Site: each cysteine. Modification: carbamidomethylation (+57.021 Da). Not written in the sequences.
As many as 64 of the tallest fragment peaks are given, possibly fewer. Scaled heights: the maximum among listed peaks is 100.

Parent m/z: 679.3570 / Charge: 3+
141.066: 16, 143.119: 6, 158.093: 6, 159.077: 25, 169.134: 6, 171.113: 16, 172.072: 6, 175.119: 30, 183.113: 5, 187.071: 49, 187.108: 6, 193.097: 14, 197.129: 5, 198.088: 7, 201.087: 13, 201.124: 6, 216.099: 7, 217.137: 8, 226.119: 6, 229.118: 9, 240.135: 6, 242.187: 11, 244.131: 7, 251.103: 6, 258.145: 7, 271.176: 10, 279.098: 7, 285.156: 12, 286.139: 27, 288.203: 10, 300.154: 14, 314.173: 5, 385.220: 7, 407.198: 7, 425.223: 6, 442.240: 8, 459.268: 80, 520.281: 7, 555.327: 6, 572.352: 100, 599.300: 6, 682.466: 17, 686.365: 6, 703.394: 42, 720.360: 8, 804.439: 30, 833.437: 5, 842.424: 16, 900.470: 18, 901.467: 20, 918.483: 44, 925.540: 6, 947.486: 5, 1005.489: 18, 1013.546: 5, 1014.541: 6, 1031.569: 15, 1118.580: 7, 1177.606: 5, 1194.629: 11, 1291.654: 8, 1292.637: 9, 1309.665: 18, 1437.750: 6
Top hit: GEVAELKDYINTMIGNLR
Match probability: 0.99
Mods: none
Chemical formula: C88H146N24O29S
Theoretical neutral mass: 2035.0408 Da
Precursor mass error: +4.1 ppm
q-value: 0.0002
Precursor neutral mass: 2035.049 Da
Peak identities: 572.35 = y(5), 459.27 = y(4), 187.07 = b(2), 918.48 = y(8), 703.39 = y(6), 804.44 = y(7), 175.12 = y(1), 286.14 = b(3), 159.08 = a(2), 901.47 = y(8)-NH3, 1005.49 = b(9), 1309.67 = y(11), 900.47 = y(8)-H2O, 171.11 = internal-VA, 842.42 = b(8), 1031.57 = y(9), 300.15 = internal-EVA, 201.09 = internal-AE, 285.16 = internal-IGN, 1194.63 = y(10), 242.19 = internal-LK, 288.20 = y(2), 271.18 = y(2)-NH3, 1292.64 = y(11)-NH3, 229.12 = internal-EV, 442.24 = y(4)-NH3, 1291.65 = y(11)-H2O, 279.10 = internal-DY, 198.09 = internal-NT-H2O, 216.10 = internal-NT, 520.28 = internal-LKDY, 1118.58 = b(10), 258.15 = a(3), 385.22 = y(3)-NH3, 244.13 = internal-KD, 143.12 = internal-VA-CO, 599.30 = b(6), 1014.54 = y(9)-NH3, 172.07 = internal-GN, 158.09 = y(1)-NH3, 555.33 = y(5)-NH3, 1437.75 = y(12), 201.12 = internal-EV-CO, 686.37 = y(6)-NH3, 251.10 = internal-DY-CO, 1177.61 = y(10)-NH3, 314.17 = internal-AEL, 1013.55 = y(9)-H2O

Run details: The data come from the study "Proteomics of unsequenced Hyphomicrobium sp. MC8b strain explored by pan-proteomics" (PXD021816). Sample: Hyphomicrobium sp. MC8b. Enzyme: trypsin. Instrument | Q Exactive HF.